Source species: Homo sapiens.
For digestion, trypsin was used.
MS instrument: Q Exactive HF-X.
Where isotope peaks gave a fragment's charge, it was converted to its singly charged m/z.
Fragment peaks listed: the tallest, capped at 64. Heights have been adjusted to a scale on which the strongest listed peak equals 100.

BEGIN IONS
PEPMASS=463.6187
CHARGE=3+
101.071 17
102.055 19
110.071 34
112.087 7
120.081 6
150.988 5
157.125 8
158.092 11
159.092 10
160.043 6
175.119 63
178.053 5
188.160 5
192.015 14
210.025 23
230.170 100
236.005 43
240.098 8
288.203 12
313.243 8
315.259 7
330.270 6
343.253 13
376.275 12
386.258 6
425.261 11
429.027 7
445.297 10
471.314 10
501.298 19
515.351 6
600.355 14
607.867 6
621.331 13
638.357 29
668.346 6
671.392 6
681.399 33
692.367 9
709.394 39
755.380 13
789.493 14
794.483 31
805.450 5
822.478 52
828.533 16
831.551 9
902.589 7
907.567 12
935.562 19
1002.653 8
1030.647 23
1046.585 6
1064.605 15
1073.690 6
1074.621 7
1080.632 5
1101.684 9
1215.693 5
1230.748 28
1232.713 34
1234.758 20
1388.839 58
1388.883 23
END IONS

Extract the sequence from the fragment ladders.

Neutral precursor mass: 1387.834 Da, from m/z 463.6187 at charge 3+.

y series, reading in from the C-terminus, initial value water plus a proton (19.018):
y1 175.119: +156.101 = R
y(n) 789.493: +614.374 = a stretch that the mass alone does not identify
y(n) 1046.585: +257.092 = a gap that could be C(+57.02) + P, or E + Q
MH+ minus the last y ion: 342.26 = L/I with the terminal +229.16

b-ion series, N-terminus onward, starting at 1.007 (a proton):
b1 343.253: +342.246 = L/I with the terminal +229.16
b2 471.314: +128.061 = Q
b3 600.355: +129.041 = E
b4 671.392: +71.037 = A
The gap from the last b ion to the whole peptide (MH+, less water) is 699.44, which corresponds to a stretch that the mass alone does not identify

Joining the ladders at b 671.392 and y 175.119: 543.34 = a gap that could be K(+229.16) + W

Putting the steps together: [+229.1629]-LQEA<gap 543.34>R. This is not a full sequence. Mass does not tell L from I, so L stands for either.

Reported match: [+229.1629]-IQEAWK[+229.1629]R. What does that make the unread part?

- WK[+229.1629]: calculated 543.337, observed 543.34
The whole peptide comes to 1387.834 Da, against 1387.834 measured.

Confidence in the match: highly likely, 95%
Fragment matches: [(175.119, "y1+"), (789.493, "y4+"), (1046.585, "y6+"), (343.253, "b1+"), (471.314, "b2+"), (600.355, "b3+"), (671.392, "b4+"), (607.867, "b6++"), (158.092, "y1-NH3+"), (515.351, "y2-NH3+"), (315.259, "a1+"), (1388.839, "prec+"), (101.071, "imm(Q)"), (102.055, "imm(E)"), (112.087, "imm(R-NH3)"), (159.092, "imm(W)"), (230.170, "cleaved tag")]